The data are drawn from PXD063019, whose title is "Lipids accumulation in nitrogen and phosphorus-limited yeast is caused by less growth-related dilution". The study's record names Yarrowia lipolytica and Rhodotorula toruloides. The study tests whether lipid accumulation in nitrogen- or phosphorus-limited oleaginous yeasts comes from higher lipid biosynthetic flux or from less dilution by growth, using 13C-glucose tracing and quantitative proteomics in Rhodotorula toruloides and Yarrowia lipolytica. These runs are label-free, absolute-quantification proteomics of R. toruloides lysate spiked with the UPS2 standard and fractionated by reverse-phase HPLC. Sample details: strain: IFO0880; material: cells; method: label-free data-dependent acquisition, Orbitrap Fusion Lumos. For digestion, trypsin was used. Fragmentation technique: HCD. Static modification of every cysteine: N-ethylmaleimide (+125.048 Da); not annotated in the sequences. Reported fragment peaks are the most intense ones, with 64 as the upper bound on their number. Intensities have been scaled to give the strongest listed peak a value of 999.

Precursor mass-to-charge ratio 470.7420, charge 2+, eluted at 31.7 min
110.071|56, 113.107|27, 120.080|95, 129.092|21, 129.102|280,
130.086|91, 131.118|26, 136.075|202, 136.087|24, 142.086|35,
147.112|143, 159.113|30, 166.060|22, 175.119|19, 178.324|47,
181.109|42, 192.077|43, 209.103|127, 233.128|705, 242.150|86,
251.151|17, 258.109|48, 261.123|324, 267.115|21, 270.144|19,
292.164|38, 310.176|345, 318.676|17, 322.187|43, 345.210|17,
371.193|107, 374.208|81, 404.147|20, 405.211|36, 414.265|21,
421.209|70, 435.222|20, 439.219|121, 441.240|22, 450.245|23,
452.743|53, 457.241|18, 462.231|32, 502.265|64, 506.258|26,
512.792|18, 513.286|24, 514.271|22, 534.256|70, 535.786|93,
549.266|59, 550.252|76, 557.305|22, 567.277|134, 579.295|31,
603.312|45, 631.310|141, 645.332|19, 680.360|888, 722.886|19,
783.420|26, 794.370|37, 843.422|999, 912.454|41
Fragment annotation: 147.112 (y1), 310.176 (y2), 439.219 (y3), 567.277 (y4), 680.360 (y5), 843.422 (y6), 261.123 (b2), 374.208 (b3), 502.265 (b4), 631.310 (b5), 794.370 (b6), 129.102 (y1-H2O), 130.086 (y1-NH3), 292.164 (y2-H2O), 421.209 (y3-H2O), 549.266 (y4-H2O), 550.252 (y4-NH3), 233.128 (a2), 603.312 (a5), 462.231 (p-NH3++), 242.150 (int(LQ)), 258.109 (int(QE)), 371.193 (int(LQE)), 405.211 (int(YLQ)), 534.256 (int(YLQE)), 136.075 (imm(Y))
Candidate: PYLQEYK
Confidence: near certain, 99%
Mods: none; Calculated monoisotopic mass: 939.4702 Da; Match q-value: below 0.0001; Observed mass: 939.469 Da; Stretches of unproven order: none